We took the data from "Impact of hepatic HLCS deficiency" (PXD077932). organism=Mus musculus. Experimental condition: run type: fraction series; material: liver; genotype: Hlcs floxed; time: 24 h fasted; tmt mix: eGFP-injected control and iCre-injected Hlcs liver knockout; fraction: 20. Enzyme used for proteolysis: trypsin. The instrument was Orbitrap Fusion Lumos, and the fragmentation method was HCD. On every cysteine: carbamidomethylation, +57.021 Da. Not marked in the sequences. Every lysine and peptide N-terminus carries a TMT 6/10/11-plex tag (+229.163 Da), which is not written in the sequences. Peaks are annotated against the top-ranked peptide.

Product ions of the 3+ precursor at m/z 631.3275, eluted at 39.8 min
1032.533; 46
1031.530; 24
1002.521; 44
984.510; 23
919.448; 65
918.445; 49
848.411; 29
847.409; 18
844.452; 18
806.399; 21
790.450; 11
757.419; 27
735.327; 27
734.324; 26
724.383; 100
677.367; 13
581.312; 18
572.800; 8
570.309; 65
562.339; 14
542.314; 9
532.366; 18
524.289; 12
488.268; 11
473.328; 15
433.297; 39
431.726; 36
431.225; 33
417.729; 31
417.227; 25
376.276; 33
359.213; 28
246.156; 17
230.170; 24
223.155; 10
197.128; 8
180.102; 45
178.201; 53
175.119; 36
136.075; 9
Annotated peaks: y1 (175.119); y2 (246.156); y6 (734.324); y7 (847.409); y8 (918.445); y9 (1031.530); b1 (359.213); b3 (570.309); b5 (724.383); b6²⁺ (431.225); a3 (542.314); tag ion (230.170)
Peptide: EPNPGHLAIAQCEAR
Chance of being right: 0.99
Mods: only the fixed ones; Theoretical neutral mass: 1890.9573 Da; Matched intensity: 38%; Bonds covered: 9 of 14; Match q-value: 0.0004; Source protein: NAD-dependent protein deacylase sirtuin-5, mitochondrial (Sirt5, Q8K2C6); Organism: Mus musculus; Residues the ladder does not order: P2-N3, P4-G5, A10-E13